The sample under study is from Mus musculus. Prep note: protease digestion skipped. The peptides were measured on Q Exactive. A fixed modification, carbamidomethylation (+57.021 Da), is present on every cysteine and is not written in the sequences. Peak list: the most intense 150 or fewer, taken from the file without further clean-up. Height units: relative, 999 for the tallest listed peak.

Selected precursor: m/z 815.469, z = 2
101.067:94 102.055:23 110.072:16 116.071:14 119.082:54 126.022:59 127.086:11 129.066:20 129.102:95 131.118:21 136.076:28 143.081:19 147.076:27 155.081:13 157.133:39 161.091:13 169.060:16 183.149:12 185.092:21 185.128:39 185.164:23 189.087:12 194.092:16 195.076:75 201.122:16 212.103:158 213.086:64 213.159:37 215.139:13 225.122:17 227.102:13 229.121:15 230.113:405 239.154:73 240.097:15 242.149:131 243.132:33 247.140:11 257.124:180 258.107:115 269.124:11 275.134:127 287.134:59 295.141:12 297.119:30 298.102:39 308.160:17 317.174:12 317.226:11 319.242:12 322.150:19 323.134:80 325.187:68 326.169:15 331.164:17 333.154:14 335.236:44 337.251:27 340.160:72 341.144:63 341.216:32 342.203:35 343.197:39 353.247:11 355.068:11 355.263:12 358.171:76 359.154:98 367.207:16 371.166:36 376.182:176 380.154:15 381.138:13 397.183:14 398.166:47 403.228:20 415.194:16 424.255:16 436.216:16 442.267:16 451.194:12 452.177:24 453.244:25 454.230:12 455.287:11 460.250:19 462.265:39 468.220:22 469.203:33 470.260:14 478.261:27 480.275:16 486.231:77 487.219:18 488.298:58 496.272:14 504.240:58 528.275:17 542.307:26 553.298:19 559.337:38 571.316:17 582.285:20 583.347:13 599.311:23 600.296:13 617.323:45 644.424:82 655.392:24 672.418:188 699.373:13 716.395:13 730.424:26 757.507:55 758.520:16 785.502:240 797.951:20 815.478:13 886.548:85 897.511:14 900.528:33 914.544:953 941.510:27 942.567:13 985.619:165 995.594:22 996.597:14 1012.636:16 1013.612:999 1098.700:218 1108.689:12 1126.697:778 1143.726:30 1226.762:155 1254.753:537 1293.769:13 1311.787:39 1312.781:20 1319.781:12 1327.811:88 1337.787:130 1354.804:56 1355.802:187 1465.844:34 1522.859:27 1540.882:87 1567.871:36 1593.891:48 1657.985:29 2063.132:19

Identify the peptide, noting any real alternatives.
AIFRAILEVLQTQGA (firm, 99%)

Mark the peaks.
| m/z | ion |
|---|---|
| 147.076 | y2 |
| 275.134 | y3 |
| 376.182 | y4 |
| 504.240 | y5 |
| 617.323 | y6 |
| 716.395 | y7 |
| 185.128 | b2 |
| 488.298 | b4 |
| 559.337 | b5 |
| 672.418 | b6 |
| 785.502 | b7 |
| 914.544 | b8 |
| 1013.612 | b9 |
| 1126.697 | b10 |
| 1254.753 | b11 |
| 1355.802 | b12 |
| 1540.882 | b14 |
| 129.066 | y2-H2O |
| 257.124 | y3-H2O |
| 258.107 | y3-NH3 |
| 358.171 | y4-H2O |
| 359.154 | y4-NH3 |
| 486.231 | y5-H2O |
| 487.219 | y5-NH3 |
| 599.311 | y6-H2O |
| 600.296 | y6-NH3 |
| 699.373 | y7-NH3 |
| 542.307 | b5-NH3 |
| 655.392 | b6-NH3 |
| 897.511 | b8-NH3 |
| 995.594 | b9-H2O |
| 1108.689 | b10-H2O |
| 1337.787 | b12-H2O |
| 1465.844 | b13-H2O |
| 1522.859 | b14-H2O |
| 157.133 | a2 |
| 644.424 | a6 |
| 757.507 | a7 |
| 886.548 | a8 |
| 985.619 | a9 |
| 1098.700 | a10 |
| 1226.762 | a11 |
| 1327.811 | a12 |
| 185.164 | int(VL-CO) |
| 212.103 | int(QT-H2O) |
| 213.159 | int(VL) |
| 215.139 | int(LE-CO) |
| 225.122 | int(LE-H2O) |
| 230.113 | int(QT) |
| 242.149 | int(LQ) |
| 243.132 | int(LE) |
| 269.124 | int(TQG-H2O) |
| 287.134 | int(TQG) |
| 325.187 | int(LQT-H2O) |
| 341.216 | int(VLQ) |
| 342.203 | int(LEV) |
| 343.197 | int(LQT) |
| 415.194 | int(QTQG) |
| 442.267 | int(VLQT) |
| 455.287 | int(ILEV) |
| 470.260 | int(EVLQ) |
| 102.055 | Imm-E |
| 996.597 | b9-H2O isotope |

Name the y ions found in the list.
y2, y3, y4, y5, y6 and y7.

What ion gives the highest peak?
Ion: b9. m/z: 1013.612. Corresponds to the first 9 residues (AIFRAILEV), charge 1+.

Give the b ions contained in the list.
b2, b4, b5, b6, b7, b8, b9, b10, b11, b12 and b14.

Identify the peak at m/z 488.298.
Ion b4 is the peak at m/z 488.298: the first 4 residues (AIFR), charge 1+.